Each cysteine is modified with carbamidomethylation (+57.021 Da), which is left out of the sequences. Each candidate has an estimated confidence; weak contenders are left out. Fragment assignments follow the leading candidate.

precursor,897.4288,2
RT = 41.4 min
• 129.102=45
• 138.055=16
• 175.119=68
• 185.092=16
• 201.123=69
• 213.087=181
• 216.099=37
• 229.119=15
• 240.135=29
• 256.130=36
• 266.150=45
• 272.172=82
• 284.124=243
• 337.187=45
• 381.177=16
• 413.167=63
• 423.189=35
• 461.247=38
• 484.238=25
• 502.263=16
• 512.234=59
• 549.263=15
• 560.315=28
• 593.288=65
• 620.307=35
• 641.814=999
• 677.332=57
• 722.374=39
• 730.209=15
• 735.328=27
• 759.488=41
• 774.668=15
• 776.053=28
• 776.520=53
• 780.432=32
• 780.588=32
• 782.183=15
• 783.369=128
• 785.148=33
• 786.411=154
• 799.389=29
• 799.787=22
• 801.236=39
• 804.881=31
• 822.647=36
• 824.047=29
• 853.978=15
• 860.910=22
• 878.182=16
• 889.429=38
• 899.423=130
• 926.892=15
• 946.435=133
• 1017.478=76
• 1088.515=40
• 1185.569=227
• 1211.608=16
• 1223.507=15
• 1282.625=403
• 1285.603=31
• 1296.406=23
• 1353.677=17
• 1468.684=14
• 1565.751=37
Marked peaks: 175.12 is y1, 185.09 is int(PD-CO), 201.12 is a2, 213.09 is int(PD), 216.10 is int(SQ), 229.12 is b2, 240.14 is int(PAA), 266.15 is int(APP), 284.12 is int(PDA), 337.19 is int(APPA), 381.18 is int(PDAP), 423.19 is b4-H2O, 461.25 is y4, 484.24 is a5, 512.23 is b5, 549.26 is int(PDAPPA), 560.32 is y5, 593.29 is y11 2+, 641.81 is y12 2+, 677.33 is y13 2+, 783.37 is y15 2+, 786.41 is y7, 946.44 is y8, 1017.48 is y9, 1088.52 is y10, 1185.57 is y11, 1282.63 is y12, 1468.68 is y14, 1565.75 is y15
Sequences that fit:
* EVPDAPPAACPEVSQAR: near certain, 99%
Calculated monoisotopic mass: 1792.8414 Da | Precursor mass error: +0.9 ppm | Share of listed intensity explained: 74% | Protein's organism: Homo sapiens

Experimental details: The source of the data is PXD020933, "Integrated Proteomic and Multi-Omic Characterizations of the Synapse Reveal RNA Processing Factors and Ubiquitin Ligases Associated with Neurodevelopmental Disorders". Species in the dataset: Homo sapiens and Mus musculus. Sample conditions: strain: hiPSC-derived induced neurons; material: induced neurons; time: 3 weeks; extract: postsynaptic density fraction. Proteolysis was carried out with trypsin. Acquisition: HCD on Q Exactive.